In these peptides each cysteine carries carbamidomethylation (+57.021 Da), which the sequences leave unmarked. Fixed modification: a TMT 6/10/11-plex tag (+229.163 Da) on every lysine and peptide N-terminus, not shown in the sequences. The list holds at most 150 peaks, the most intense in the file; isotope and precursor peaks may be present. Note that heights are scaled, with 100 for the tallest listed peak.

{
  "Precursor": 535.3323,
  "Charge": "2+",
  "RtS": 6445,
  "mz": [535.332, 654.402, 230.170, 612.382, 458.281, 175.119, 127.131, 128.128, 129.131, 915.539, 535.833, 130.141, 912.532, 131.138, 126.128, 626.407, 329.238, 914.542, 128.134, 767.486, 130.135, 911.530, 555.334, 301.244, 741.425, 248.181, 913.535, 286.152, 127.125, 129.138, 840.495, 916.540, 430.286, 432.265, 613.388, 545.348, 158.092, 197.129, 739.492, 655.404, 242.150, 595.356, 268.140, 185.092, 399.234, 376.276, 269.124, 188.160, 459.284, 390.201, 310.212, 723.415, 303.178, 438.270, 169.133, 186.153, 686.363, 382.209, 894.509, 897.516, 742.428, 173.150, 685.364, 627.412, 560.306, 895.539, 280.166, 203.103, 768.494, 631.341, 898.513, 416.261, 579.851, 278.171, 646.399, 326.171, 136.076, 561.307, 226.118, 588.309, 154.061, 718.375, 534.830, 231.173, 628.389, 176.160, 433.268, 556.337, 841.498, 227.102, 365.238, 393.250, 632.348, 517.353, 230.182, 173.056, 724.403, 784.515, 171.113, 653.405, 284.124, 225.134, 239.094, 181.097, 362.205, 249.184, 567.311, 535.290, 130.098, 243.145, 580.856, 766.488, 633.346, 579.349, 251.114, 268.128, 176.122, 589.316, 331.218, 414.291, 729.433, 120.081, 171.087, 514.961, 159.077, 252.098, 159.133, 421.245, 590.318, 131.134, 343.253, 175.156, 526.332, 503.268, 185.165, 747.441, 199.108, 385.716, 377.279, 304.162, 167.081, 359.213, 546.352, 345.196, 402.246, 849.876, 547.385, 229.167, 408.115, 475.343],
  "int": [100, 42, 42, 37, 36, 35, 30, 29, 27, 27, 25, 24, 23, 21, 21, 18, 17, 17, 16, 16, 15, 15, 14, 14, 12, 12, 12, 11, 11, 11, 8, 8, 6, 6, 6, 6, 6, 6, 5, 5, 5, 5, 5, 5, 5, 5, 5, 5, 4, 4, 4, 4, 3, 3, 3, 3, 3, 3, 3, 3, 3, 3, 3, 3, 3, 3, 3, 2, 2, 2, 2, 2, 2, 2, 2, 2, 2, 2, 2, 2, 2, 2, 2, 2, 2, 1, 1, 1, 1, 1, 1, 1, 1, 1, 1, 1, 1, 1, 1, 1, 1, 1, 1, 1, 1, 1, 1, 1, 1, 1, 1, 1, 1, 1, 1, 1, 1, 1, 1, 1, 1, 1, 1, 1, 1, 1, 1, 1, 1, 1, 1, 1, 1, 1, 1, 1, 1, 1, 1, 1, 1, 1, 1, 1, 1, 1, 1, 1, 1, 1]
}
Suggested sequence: VEPVIQR
Estimated confidence: 99%
PTMs: only the fixed ones; Molecular formula: C45[13C]4H85N12[15N]O13; Monoisotopic mass: 1068.6494 Da; Bonds covered: 6 of 6; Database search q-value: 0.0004; Protein match: DBH-like monooxygenase protein 1 (MOXD1, Q6UVY6); Location: 222-228; Neutral mass: 1068.650 Da; Order taken from the database: none
Interpreted peaks:
y1 +R: 175.12
y2 +Q: 303.18
y3 +I: 416.26
y5 +PV: 612.38
y6 +E: 741.43
b1 +V: 329.24
b2 +E: 458.28
b3 +P: 555.33
b4 +V: 654.40
b5 +I: 767.49
b6 +Q: 895.54
y1-NH3: 158.09
y2-NH3: 286.15
y3-NH3: 399.23
y5-NH3: 595.36
y6-H2O: 723.42
y6-NH3: 724.40
a1: 301.24
a2: 430.29
a4: 626.41
a5: 739.49
parent-H2O++: 526.33
parent++: 535.33
internal PV-CO: 169.13
internal PV: 197.13
internal EP-CO: 199.11
internal EP: 227.10
internal IQ: 242.15
internal PVI: 310.21
internal EPV: 326.17
internal PVIQ: 438.27
cleaved tag: 230.17
reporter ion: 126.13
reporter ion: 127.13
reporter ion: 127.13
reporter ion: 128.13
reporter ion: 128.13
reporter ion: 129.13
reporter ion: 129.14
reporter ion: 130.14
reporter ion: 130.14
reporter ion: 131.13
reporter ion: 131.14
y1 iso1: 176.12
cleaved tag iso1: 231.17
b2 iso1: 459.28
parent++ iso1: 535.83
b3 iso1: 556.34
y5 iso1: 613.39
a4 iso1: 627.41
b4 iso1: 655.40
y6 iso1: 742.43
b5 iso1: 768.49

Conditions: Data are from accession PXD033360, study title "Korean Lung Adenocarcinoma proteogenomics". The sample under study is from Homo sapiens. Sample details: material: lung tissue; clinical group: never-smoker lung adenocarcinoma without EGFR or ALK alteration; extract: tryptic peptides, high-pH reversed-phase fraction, global proteome; fraction: 11. The digesting enzyme was trypsin. Acquisition details: instrument Q Exactive, fragmentation HCD.